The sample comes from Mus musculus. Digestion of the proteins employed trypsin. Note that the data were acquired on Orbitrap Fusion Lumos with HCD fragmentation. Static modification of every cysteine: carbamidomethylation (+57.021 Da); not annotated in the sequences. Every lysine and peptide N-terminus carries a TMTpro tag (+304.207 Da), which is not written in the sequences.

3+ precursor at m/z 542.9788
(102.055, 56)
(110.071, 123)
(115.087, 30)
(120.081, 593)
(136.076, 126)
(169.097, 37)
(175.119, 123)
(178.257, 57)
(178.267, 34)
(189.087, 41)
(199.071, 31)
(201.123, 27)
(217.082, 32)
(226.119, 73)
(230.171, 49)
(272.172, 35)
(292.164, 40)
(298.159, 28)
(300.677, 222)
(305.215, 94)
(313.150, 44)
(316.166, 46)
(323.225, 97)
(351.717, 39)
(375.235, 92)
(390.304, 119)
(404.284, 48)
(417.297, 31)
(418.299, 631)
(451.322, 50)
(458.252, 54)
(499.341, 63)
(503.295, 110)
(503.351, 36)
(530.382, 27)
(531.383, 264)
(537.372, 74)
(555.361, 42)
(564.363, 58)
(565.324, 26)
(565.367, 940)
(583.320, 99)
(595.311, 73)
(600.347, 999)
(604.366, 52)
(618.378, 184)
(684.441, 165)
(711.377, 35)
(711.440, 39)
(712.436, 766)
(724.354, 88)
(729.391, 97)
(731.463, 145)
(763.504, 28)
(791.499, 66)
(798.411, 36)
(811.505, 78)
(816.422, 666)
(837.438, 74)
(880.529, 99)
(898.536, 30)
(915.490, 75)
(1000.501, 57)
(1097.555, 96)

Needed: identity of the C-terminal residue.
Arginine, R.

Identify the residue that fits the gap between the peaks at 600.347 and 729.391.
Taking the difference yields 129.044, in agreement with glutamate (E), residue mass 129.043.

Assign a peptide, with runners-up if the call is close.
LFFVSEPQSIR, 99%

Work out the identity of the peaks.
y1 = 175.119, y3 = 375.235, y4 = 503.295, y5 = 600.347, y5++ = 300.677, y6 = 729.391, y7 = 816.422, y8 = 915.490, y8++ = 458.252, b1 = 418.299, b2 = 565.367, b3 = 712.436, b4 = 811.505, b5 = 898.536, y5-NH3 = 583.320, y5-NH3++ = 292.164, y6-H2O = 711.377, y7-H2O = 798.411, b5-H2O = 880.529, a1 = 390.304, a2 = 537.372, a3 = 684.441, SE-CO internal = 189.087, SE-H2O internal = 199.071, SI internal = 201.123, SE internal = 217.082, PQ internal = 226.119, PQS internal = 313.150, imm(E) = 102.055, imm(F) = 120.081, cleaved tag = 305.215

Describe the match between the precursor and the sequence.
+2.7 ppm, based on a calculated m/z of 542.9773.

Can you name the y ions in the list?
y1, y3, y4, y5, y6, y7 and y8.

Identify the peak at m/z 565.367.
m/z 565.367: b2, the first 2 residues (LF), charge 1+.